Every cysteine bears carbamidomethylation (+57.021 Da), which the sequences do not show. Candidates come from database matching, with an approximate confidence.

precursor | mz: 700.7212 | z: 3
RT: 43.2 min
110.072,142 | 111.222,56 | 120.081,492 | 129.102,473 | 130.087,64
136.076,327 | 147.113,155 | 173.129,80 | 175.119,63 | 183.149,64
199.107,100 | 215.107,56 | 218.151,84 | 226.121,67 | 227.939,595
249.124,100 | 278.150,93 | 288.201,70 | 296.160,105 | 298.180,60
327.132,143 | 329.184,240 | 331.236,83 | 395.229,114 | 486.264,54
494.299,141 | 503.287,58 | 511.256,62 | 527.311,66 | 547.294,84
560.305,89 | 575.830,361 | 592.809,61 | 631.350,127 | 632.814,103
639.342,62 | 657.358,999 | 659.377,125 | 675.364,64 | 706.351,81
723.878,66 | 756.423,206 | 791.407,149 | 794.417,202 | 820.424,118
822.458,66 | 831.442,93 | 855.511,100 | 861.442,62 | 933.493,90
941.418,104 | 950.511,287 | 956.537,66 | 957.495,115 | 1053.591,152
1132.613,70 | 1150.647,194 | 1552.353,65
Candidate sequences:
#1 FKVGINYQPPTVVPGGDLAK | very strong, 99%
Mass error: +0.1 ppm; Share of listed intensity explained: 67%; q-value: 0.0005
Assignments:
* 657.358 = y7
* 120.081 = F immonium
* 129.102 = y1-H2O
* 575.830 = y12++
* 136.076 = Y immonium
* 950.511 = b8
* 329.184 = y7++
* 756.423 = y8
* 1150.647 = y12
* 147.113 = y1
* 1053.591 = y11
* 327.132 = internal-PGGD
* 494.299 = internal-PPTVV
* 631.350 = y13-NH3++
* 659.377 = b6
* 395.229 = internal-PPTV
* 296.160 = internal-PPT
* 199.107 = internal-PT
* 278.150 = internal-PPT-H2O
* 933.493 = b8-NH3
* 560.305 = y6
* 218.151 = y2
* 331.236 = y3
* 226.121 = internal-QP
* 822.458 = b7
* 956.537 = y10
* 527.311 = y11++
* 130.087 = y1-NH3
* 639.342 = y7-H2O
* 511.256 = internal-PGGDLA
* 503.287 = y5
* 486.264 = y5-NH3

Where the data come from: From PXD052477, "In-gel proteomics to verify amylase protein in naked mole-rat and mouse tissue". Organisms in this study: Mus musculus and Heterocephalus glaber. The sample: extract: in-gel tryptic digest. Proteolysis: trypsin. These are HCD spectra acquired on Orbitrap Exploris 480.